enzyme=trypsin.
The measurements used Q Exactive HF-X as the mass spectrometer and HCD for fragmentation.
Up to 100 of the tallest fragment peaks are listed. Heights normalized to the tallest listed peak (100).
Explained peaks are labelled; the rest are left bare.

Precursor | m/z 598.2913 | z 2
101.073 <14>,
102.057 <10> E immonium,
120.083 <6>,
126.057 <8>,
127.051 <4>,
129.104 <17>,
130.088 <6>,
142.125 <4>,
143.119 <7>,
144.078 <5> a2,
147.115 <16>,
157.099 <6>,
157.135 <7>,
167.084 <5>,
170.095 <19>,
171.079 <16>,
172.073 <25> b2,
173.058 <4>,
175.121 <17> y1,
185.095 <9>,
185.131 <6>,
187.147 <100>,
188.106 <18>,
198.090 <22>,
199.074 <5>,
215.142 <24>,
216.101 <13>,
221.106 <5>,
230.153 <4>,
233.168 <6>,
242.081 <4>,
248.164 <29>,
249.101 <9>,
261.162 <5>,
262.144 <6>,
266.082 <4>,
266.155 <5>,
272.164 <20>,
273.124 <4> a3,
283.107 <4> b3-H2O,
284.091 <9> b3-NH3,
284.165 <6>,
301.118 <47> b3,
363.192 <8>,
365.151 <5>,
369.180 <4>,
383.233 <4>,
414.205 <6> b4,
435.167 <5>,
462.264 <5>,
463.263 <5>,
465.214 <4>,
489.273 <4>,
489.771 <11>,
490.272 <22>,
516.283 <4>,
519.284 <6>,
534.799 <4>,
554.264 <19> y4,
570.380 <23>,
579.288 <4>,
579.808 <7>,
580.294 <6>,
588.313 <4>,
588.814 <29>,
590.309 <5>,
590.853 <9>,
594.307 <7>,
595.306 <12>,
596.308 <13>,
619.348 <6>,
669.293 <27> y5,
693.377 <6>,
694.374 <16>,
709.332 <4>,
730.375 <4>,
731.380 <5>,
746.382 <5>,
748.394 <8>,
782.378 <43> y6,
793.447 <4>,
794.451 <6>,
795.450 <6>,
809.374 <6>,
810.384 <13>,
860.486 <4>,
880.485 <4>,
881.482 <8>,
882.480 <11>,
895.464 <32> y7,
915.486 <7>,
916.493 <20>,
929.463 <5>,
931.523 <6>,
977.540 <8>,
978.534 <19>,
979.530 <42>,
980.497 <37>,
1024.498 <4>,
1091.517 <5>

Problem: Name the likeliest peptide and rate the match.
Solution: {"NGEIIDTYDR": "firm"}

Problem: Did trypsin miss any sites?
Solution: There are none.

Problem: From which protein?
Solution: DEAD-box ATP-dependent RNA helicase CshB (cshB, A0A2R8A1F1, Carnobacterium divergens), residues 373 to 382.